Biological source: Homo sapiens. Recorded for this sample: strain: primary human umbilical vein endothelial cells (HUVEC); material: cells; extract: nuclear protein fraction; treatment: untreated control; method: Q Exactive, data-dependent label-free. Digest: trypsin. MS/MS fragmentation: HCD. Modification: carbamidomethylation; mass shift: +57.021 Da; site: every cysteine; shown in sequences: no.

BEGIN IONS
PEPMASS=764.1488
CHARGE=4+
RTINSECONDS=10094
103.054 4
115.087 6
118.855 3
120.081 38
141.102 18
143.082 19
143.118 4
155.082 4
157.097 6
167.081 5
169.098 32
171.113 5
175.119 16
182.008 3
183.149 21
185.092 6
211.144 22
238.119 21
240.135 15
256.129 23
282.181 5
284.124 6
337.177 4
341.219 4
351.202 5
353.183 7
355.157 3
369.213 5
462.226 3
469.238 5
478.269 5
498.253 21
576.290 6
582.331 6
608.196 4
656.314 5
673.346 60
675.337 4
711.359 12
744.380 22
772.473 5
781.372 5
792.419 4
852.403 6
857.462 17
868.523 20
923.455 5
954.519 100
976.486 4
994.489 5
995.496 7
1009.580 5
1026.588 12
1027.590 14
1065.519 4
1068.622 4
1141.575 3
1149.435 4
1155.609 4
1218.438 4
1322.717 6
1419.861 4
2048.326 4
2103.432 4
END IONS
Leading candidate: AAAPGTLEPDAAAATPAAPSPASLPLAPGCALR
Match probability: 90%
Chemical formula: C133H217N37O43S
Calculated mass: 3052.5652 Da
Precursor error: +0.3 ppm
Source protein: Refilin-B (RFLNB, Q8N5W9)
Residues: 52-84
Organism: Homo sapiens
Neutral mass: 3052.566 Da
Stretches of unproven order: A3-T6, P9-D10, A13-S20, P21-L24, G29-L32
Fragment assignments: 175.119 = y1, 576.290 = y5, 673.346 = y6, 337.177 = y6++, 744.380 = y7, 857.462 = y8, 954.519 = y9, 1322.717 = y13, 143.082 = b2, 469.238 = b6, 582.331 = b7, 711.359 = b8, 923.455 = b10, 994.489 = b11, 1065.519 = b12, 656.314 = y6-NH3, 976.486 = b11-H2O, 115.087 = a2, 141.102 = AP-CO internal, 155.082 = PG internal, 157.097 = PS-CO internal, 167.081 = PS-H2O internal, 169.098 = AP internal, 183.149 = LP-CO internal, 185.092 = PS internal, 211.144 = LP internal, 238.119 = PGT-H2O internal, 240.135 = AAP internal, 256.129 = PGT internal, 282.181 = PLA internal, 284.124 = PDA internal, 353.183 = APSP internal, 369.213 = PGTL internal, 498.253 = PGTLE internal